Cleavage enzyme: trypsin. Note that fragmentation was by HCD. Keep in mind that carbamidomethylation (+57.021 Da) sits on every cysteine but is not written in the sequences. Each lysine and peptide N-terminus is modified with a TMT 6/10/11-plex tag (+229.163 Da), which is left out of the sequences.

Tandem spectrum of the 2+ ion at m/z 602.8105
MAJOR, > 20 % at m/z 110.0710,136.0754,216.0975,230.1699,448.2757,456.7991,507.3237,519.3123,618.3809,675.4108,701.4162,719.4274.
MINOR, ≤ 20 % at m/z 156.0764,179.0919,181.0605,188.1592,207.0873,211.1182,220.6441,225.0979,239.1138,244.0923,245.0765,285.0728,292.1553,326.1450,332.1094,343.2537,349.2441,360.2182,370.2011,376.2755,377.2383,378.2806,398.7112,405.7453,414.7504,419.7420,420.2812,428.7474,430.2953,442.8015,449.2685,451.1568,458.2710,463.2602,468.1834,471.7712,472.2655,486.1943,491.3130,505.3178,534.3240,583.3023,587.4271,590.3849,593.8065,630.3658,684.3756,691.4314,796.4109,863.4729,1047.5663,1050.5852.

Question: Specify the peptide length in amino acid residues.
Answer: 9 residues long.

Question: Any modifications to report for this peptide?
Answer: Negative.

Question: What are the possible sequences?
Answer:
#1 FAAVTHSQD (prob. 99%)

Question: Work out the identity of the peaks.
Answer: imm(H) (110.07), b4 (618.38), b5 (719.43), b3 (519.31), tag ion (230.17), b5-H2O (701.42), b2 (448.28), internal-SQ (216.10), b1 (377.24), internal-TH (239.11), b7-H2O²⁺ (463.26), internal-HS (225.10), b7²⁺ (472.27), y2-NH3 (245.08), a4 (590.38), y2-H2O (244.09), b6²⁺ (428.75), a5 (691.43), y4 (486.19), a3 (491.31), y4-H2O (468.18), a1 (349.24), internal-TH-CO (211.12), b6-H2O²⁺ (419.74), y3-NH3 (332.11), precursor-H2O²⁺ (593.81), internal-HS-H2O (207.09), a2 (420.28), internal-THS (326.15)

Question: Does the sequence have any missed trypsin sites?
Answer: None present.

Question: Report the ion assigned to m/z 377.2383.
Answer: m/z 377.2383 is identified as b1, representing the first residue (F), charge 1+.

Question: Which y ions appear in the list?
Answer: y4.

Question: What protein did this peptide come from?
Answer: Major facilitator superfamily domain-containing protein 10 (Mfsd10, Q9D2V8, Mus musculus), residues 255 to 263.